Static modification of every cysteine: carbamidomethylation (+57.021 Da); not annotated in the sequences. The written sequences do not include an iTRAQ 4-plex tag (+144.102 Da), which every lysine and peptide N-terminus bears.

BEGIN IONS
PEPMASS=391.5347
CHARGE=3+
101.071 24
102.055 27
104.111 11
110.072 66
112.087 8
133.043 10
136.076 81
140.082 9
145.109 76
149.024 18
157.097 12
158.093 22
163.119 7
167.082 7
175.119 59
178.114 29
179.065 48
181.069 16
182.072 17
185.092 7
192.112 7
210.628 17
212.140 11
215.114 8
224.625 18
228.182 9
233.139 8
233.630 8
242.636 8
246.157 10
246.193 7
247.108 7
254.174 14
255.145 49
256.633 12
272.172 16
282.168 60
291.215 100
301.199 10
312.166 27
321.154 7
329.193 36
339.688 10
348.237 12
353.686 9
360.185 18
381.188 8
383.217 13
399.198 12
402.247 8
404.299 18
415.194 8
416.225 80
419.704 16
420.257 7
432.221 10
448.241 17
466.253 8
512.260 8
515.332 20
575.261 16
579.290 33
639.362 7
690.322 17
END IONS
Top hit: HPSQYSGPR
Chance of being right: 0.99
Chemical formula: C48[13C]3H77N16[15N]O15; Backbone bonds with an ion: 7 of 8; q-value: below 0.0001; Protein's organism: Mus musculus; Stretches of unproven order: P2-S3
Explained peaks:
y1: 175.119
y2: 272.172
y3: 329.193
y4: 416.225
y5: 579.290
b1: 282.168
b3: 466.253
b3++: 233.630
y1-NH3: 158.093
y2-NH3: 255.145
y3-NH3: 312.166
y4-NH3: 399.198
y6-NH3: 690.322
b3-H2O: 448.241
b3-H2O++: 224.625
a1: 254.174
internal-PS-CO: 157.097
internal-PS-H2O: 167.082
internal-PS: 185.092
Q immonium: 101.071
H immonium: 110.072
R-NH3 immonium: 112.087
Y immonium: 136.076
whole tag: 145.109

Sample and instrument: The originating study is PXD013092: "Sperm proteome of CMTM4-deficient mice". The origin of the sample is Mus musculus. The sample: material: sperm; itraq mix: Cmtm4 knockout and wild type. Digested with trypsin. MS instrument: Q Exactive.